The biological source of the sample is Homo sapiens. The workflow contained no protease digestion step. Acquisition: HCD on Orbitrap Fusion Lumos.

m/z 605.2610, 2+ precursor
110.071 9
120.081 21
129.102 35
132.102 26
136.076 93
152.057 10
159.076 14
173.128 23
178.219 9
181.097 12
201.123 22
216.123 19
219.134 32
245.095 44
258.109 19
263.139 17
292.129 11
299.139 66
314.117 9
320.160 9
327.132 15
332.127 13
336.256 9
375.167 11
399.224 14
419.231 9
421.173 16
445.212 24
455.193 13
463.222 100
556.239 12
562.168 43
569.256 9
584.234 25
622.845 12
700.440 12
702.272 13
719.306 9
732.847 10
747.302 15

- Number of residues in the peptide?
  Length: 9 residues.

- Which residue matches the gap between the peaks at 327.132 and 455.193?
  The residue matching the gap of 128.061 is glutamine (Q), residue mass 128.059.

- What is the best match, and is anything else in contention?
    YYQEYPM[+15.9949]SI [0.99]

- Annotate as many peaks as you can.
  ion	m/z
y1	132.102
immonium Y	136.076
y2-H2O	201.123
y2	219.134
int(PM[+15.9949])	245.095
int(QE)	258.109
int(YQ)	292.129
a2	299.139
int(PM[+15.9949]S-H2O)	314.117
b2	327.132
int(PM[+15.9949]S)	332.127
y4-CH4SO	399.224
int(YQE)	421.173
y4-H2O	445.212
b3	455.193
y4	463.222
a4	556.239
b4	584.234
a5	719.306
b5	747.302

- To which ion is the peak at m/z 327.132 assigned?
  m/z 327.132, ion b2, the first 2 residues (YY), charge 1+.

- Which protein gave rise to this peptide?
  Sodium-dependent multivitamin transporter (SLC5A6, Q9Y289), residues 318 to 326.